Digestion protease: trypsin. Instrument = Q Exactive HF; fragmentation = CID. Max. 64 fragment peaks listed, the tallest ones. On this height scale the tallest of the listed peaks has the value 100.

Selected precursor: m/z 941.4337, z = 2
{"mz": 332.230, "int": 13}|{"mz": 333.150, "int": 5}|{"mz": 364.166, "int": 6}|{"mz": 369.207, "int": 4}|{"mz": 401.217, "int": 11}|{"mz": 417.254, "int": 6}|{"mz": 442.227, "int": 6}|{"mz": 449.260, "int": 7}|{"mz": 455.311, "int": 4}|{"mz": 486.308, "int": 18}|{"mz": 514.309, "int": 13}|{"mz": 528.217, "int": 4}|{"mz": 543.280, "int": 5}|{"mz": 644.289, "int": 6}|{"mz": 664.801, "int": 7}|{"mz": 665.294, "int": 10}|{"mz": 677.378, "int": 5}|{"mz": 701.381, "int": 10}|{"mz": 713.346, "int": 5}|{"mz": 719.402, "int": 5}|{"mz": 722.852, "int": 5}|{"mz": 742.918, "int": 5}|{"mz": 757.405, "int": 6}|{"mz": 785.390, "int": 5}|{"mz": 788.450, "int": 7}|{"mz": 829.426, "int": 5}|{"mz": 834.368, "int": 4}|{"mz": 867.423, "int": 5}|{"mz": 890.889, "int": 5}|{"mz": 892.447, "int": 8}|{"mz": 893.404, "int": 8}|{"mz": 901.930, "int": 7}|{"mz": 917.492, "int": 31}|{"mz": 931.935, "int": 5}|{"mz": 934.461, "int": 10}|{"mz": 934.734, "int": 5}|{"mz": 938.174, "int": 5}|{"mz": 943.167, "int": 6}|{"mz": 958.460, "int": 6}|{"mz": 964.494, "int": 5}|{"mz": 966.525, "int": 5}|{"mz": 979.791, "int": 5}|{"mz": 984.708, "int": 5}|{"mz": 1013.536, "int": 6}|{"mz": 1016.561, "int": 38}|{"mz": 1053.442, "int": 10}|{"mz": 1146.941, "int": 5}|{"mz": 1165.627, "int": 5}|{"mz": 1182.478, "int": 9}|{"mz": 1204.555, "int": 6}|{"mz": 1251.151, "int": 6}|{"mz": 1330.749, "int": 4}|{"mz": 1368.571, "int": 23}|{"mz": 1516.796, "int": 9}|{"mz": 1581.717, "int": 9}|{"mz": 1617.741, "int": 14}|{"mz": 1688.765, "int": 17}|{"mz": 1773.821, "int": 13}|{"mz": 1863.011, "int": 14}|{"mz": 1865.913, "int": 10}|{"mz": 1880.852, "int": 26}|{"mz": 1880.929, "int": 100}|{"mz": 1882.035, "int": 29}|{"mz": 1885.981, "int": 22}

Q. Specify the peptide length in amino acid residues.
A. The peptide has 15 residues.

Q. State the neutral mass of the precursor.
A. Applying (m/z − 1.00728) × 2 yields 1880.853 Da.

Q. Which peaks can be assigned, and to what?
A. {"y3": 364.166, "b3": 401.217, "a4": 486.308, "b4": 514.309, "y6": 665.294, "b6": 829.426, "y13(2+)": 834.368, "y14(2+)": 890.889, "y8": 893.404, "y9": 1053.442, "y10": 1182.478, "y11": 1368.571}

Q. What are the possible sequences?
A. TLWLWEC(+57.02)DITAEGC(+57.02)K
Confidence: high, 99%